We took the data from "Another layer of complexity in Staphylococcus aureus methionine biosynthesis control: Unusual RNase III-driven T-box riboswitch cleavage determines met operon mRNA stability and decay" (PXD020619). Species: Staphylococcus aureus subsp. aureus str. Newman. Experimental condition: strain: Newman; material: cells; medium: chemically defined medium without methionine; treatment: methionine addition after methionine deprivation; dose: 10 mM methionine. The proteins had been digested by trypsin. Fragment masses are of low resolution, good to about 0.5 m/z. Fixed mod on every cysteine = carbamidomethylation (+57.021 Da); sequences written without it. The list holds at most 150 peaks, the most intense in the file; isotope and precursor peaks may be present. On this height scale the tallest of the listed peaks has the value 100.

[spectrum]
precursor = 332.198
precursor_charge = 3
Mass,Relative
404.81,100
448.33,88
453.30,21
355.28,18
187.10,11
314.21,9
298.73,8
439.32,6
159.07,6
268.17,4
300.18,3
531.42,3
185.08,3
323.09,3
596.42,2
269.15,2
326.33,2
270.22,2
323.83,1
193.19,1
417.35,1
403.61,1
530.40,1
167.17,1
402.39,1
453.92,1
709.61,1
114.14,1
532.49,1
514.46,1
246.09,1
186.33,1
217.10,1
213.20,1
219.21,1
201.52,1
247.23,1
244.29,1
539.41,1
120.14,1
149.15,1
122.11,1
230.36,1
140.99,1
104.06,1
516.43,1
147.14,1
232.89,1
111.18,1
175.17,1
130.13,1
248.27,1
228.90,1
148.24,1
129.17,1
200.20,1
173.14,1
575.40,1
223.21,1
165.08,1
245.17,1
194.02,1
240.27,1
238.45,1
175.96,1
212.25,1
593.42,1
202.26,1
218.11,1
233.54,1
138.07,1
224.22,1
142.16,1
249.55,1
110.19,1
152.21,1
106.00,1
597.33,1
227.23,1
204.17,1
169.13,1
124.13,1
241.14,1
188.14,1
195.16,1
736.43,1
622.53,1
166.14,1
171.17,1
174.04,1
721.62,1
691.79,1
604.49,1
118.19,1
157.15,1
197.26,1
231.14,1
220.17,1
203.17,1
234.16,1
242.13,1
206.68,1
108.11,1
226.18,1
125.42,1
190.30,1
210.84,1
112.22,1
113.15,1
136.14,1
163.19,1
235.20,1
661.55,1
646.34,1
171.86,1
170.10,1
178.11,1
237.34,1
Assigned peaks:
596.42  y5
298.73  y5++
355.28  y6++
404.81  y7++
448.33  y8++
187.10  b2
439.32  y8-H2O++
268.17  b3-H2O
159.07  a2
597.33  y5 iso1
Top candidate: VSVLGHVQR (99%)
Modified residues: none
Chemical formula: C43H75N15O12
Calculated mass: 993.5720 Da
Protein match: ATP-dependent 6-phosphofructokinase (pfkA, A6QHN3)
Order not shown by the fragments: G5-R9